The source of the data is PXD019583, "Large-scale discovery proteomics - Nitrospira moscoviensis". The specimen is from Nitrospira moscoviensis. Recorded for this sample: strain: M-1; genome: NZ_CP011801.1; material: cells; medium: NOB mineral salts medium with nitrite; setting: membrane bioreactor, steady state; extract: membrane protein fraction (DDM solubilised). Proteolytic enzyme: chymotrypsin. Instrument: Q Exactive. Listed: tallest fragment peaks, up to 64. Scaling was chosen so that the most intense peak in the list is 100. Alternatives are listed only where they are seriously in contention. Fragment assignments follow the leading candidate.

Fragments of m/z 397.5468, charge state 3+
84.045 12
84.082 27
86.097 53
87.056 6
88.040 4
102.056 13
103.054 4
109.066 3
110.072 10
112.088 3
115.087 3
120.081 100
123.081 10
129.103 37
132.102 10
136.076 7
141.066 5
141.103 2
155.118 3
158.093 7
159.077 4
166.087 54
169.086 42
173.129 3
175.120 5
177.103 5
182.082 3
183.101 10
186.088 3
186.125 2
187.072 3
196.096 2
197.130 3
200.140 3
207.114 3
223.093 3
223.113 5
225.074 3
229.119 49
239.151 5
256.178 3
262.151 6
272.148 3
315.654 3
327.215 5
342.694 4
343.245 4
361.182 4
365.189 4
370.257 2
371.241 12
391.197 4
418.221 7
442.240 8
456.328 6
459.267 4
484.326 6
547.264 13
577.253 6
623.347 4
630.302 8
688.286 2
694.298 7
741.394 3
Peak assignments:
| m/z | ion |
|---|---|
| 166.09 | y1 |
| 256.18 | b2 |
| 327.22 | b3 |
| 442.24 | b4 |
| 342.69 | b6²⁺ |
| 239.15 | b2-NH3 |
| 84.08 | immonium K-NH3 |
| 87.06 | immonium N |
| 88.04 | immonium D |
| 112.09 | immonium R-NH3 |
| 120.08 | immonium F |
Possible identities:
* VRADKNVNAGF - 0.95
Modifications: none; Calculated monoisotopic mass: 1189.6204 Da; Intensity explained: 33%; Bond coverage: 5 of 10; Protein match: Chaperonin GroEL (groEL, A0A0K2G9S5); Species: Nitrospira moscoviensis